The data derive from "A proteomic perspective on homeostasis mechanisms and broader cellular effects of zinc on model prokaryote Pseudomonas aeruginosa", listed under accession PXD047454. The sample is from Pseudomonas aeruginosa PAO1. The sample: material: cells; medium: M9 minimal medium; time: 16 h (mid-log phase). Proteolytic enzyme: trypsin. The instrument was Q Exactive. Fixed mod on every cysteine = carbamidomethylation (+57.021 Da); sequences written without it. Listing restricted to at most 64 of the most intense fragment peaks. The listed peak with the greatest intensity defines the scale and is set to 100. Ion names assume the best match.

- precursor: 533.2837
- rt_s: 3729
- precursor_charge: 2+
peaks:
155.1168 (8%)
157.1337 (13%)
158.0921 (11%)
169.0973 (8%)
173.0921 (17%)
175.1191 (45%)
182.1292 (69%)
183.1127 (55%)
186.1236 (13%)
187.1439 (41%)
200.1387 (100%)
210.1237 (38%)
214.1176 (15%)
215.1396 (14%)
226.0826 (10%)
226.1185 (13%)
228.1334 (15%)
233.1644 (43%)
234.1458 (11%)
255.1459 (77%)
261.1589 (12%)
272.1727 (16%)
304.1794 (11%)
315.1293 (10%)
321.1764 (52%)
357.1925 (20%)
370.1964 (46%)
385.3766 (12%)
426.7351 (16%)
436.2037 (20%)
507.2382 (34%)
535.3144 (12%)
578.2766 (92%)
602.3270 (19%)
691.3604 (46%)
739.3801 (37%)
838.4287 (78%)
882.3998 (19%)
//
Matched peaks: y2 +SK 234.1458, y3 +S 321.1764, y4 +D 436.2037, y5 +A 507.2382, y6 +A 578.2766, y7 +L 691.3604, y8 +F 838.4287, b2 +QV 228.1334, b2-H2O 210.1237, b3-H2O 357.1925, a2 200.1387, internal-FL-CO 233.1644, internal-FL 261.1589
Candidate sequences:
  QVFLAADSSK (99%)
PTMs: none
Error: +2.5 ppm
Measured neutral mass: 1064.553 Da